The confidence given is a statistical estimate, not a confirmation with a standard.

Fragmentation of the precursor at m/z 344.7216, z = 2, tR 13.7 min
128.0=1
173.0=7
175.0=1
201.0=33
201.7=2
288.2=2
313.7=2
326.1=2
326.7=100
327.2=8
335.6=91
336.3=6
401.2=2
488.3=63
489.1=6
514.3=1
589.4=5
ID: no peptide assigned

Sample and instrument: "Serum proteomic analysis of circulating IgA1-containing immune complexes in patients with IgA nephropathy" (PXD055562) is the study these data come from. The biological material was derived from Homo sapiens. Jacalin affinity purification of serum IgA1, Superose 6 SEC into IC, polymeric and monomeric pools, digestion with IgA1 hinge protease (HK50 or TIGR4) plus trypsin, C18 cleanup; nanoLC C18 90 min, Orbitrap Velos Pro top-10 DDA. Recorded for this sample: material: blood serum; extract: monomeric IgA1 fraction. enzyme=trypsin. The experiment used LTQ Orbitrap Velos as its mass spectrometer. Expect fragment mass errors of up to 0.5 m/z.